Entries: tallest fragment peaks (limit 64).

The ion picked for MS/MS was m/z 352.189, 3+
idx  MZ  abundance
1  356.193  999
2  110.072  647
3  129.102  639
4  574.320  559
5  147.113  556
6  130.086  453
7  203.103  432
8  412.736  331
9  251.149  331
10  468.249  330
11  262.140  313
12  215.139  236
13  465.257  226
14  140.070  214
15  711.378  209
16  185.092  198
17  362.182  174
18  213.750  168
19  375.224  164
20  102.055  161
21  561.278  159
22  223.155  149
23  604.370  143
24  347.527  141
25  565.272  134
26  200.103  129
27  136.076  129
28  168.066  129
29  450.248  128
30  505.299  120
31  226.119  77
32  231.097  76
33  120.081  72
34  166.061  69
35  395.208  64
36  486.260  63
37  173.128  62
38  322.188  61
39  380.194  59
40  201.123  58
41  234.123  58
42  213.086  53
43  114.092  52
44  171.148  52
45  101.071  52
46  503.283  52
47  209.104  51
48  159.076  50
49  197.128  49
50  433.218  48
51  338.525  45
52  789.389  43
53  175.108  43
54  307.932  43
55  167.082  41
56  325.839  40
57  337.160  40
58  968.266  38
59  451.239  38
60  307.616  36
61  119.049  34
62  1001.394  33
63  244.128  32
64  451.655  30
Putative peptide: TELHAQLDK (confidence 0.99)
PTMs: none
Calculated monoisotopic mass: 1053.5455 Da
Explained intensity: 70%
Backbone bonds with an ion: 7 of 8
Protein's organism: Mus musculus
Neutral mass: 1053.545 Da
Residues the ladder does not order: T1-E2
Labelled peaks: 147.113: y1, 262.140: y2, 375.224: y3, 503.283: y4, 574.320: y5, 711.378: y6, 356.193: y6^2, 412.736: y7^2, 231.097: b2, 129.102: y1-18, 130.086: y1-17, 244.128: y2-18, 486.260: y4-17, 468.249: y8-18^2, 213.086: b2-18, 203.103: a2, 200.103: int(AQ), 209.104: int(HA), 223.155: int(LH-28), 251.149: int(LH), 322.188: int(LHA), 337.160: int(HAQ), 362.182: int(ELH-18), 380.194: int(ELH), 450.248: int(LHAQ), 101.071: imm Q, 102.055: imm E, 110.072: imm H

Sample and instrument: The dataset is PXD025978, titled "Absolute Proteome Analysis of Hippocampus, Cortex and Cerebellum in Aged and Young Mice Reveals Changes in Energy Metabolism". Sample origin: Mus musculus. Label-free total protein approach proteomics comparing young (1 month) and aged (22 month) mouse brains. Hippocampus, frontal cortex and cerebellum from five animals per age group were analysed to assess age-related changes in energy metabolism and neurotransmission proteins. Protease for the digest: trypsin. How were the spectra acquired? On Q Exactive HF, using HCD.